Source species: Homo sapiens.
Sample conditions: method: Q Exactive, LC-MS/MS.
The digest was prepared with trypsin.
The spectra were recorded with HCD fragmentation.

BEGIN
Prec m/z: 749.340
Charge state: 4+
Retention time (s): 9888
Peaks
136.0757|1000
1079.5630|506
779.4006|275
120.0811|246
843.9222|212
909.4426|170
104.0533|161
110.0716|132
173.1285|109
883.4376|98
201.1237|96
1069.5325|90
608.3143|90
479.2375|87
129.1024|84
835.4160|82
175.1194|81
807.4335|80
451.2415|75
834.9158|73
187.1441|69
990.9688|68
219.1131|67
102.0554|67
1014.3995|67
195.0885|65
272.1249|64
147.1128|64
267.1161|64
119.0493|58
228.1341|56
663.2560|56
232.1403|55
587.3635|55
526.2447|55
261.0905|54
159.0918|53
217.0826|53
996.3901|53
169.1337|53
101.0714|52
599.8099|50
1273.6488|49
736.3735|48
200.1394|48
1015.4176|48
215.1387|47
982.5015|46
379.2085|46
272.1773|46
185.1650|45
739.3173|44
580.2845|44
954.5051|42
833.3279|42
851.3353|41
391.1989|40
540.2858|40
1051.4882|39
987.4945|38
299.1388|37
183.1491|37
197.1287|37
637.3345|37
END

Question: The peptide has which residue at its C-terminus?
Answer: It is arginine (R).

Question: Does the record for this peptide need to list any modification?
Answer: Yes. The peptide carries the following: deamidation on N5.

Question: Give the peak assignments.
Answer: 101.0714 = immonium Q | 102.0554 = immonium E | 104.0533 = immonium M | 110.0716 = immonium H | 120.0811 = immonium F | 129.1024 = a2 | 136.0757 = immonium Y | 169.1337 = int(PV-CO) | 175.1194 = y1 | 195.0885 = int(GH) | 197.1287 = int(PV) | 200.1394 = int(NL-CO) | 217.0826 = int(ES) | 228.1341 = int(NL) | 232.1403 = y2 | 261.0905 = int(ME) | 272.1249 = b3 | 379.2085 = y3 | 540.2858 = y9++ | 599.8099 = y10-H2O++ | 608.3143 = y5 | 637.3345 = y11++ | 663.2560 = b6 | 736.3735 = y6 | 779.4006 = y14++ | 833.3279 = b8-H2O | 834.9158 = y15-H2O++ | 835.4160 = y15-NH3++ | 843.9222 = y15++ | 851.3353 = b8 | 883.4376 = y7 | 909.4426 = y16++ | 982.5015 = y8 | 990.9688 = y17++ | 996.3901 = b9-H2O | 1014.3995 = b9 | 1079.5630 = y9 | 1273.6488 = y11

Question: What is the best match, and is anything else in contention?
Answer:
1. VGDFN[+0.9840]ESTYYMEGNLGHPVFQTQFGR [99%]

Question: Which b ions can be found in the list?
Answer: b3, b6, b8 and b9.

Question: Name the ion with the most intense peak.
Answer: The ion immonium Y accounts for m/z 136.0757: the immonium ion of tyrosine.

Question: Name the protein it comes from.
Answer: Beta-ureidopropionase (UPB1, Q9UBR1), residues 202 to 227.